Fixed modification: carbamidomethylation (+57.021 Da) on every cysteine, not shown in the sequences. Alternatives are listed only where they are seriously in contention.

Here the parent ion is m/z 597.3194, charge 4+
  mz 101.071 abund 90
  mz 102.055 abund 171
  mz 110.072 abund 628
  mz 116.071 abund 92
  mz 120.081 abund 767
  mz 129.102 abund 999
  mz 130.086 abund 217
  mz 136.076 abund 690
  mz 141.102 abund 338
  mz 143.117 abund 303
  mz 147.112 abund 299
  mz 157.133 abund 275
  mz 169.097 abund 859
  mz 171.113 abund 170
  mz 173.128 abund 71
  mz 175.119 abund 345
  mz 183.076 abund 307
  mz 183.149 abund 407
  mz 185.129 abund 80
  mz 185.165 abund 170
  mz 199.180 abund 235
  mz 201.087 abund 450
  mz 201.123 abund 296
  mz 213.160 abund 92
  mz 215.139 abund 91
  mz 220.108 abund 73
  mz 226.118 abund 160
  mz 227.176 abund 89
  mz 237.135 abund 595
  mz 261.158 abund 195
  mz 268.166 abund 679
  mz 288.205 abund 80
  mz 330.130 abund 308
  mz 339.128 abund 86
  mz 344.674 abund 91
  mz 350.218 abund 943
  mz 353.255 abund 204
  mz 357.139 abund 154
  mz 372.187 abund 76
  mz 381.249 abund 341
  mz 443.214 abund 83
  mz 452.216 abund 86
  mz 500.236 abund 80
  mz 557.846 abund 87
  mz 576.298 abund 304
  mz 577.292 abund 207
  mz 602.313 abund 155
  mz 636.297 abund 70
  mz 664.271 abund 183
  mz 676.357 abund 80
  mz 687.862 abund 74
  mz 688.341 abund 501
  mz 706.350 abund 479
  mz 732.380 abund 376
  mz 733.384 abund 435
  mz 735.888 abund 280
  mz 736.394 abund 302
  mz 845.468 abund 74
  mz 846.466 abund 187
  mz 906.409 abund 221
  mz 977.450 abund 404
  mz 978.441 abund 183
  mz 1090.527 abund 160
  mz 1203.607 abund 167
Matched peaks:
147.112 → y1 +K
261.158 → y2 +N
664.271 → y5 +CDQ
906.409 → y7 +NK
977.450 → y8 +A
1090.527 → y9 +L
1203.607 → y10 +L
602.313 → y10²⁺
735.888 → y13²⁺ +PAV
237.135 → b2 +VH
350.218 → b3 +L
706.350 → b7
129.102 → y1-H2O
130.086 → y1-NH3
372.187 → y3-NH3
688.341 → b7-H2O
344.674 → b7-H2O²⁺
268.166 → int(PAV)
357.139 → int(PN[Deamidated]GS)
381.249 → int(IPAV)
101.071 → imm. Q
110.072 → imm. H
736.394 → y13²⁺ isotope
Leading candidate: VHLPN[Deamidated]GSPIPAVLLANKCDQNK [99%]
Elemental formula: C104H172N30O32S | Share of listed intensity explained: 46% | Source protein: Ras-related protein Rab-32 (RAB32, Q13637) | Position in protein: 128-149 | Measured neutral mass: 2385.248 Da | Order not shown by the fragments: V1-H2, P4-S7, P8-I9, P10-V12, N16-K17, C18-Q20

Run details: Sampled organism(s): Homo sapiens. The peptides result from digestion with trypsin. The experiment used HCD for fragmentation.